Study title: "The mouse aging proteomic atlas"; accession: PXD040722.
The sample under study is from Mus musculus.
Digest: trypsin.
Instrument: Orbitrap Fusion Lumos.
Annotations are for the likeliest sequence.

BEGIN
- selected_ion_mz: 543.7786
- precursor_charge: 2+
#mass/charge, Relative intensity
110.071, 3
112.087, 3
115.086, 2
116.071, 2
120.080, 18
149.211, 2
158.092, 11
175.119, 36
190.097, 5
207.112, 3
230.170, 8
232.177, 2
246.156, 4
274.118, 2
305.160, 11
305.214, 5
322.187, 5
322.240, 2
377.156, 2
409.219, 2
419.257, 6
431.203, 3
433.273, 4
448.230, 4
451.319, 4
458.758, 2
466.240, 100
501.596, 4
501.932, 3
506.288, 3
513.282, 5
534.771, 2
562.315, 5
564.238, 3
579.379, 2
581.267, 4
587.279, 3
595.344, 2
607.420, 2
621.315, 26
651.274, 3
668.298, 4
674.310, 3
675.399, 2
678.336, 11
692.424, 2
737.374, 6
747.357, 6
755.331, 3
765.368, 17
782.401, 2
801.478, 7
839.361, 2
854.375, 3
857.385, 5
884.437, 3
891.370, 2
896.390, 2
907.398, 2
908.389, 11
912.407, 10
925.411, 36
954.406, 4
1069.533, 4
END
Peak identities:
175.119,y1
322.187,y2
409.219,y3
466.240,y4
581.267,y5
668.298,y6
419.257,b1
506.288,b2
621.315,b3
678.336,b4
765.368,b5
158.092,y1-NH3
305.160,y2-NH3
448.230,y4-H2O
564.238,y5-NH3
651.274,y6-NH3
747.357,b5-H2O
737.374,a5
534.771,precursor-H2O^2+
112.087,imm. R-NH3
120.080,imm. F
305.214,cleaved tag
Assignment: [TMTpro]-NSDGSFR 99%
Chemical formula: C39[13C]7H72N12[15N]2O16; Calculated mass: 1085.5426 Da; Mass error: +0.0 ppm; Explained intensity: 62%; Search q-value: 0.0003; Protein match: Plasma membrane calcium-transporting ATPase 1 (Atp2b1, G5E829); Protein's organism: Mus musculus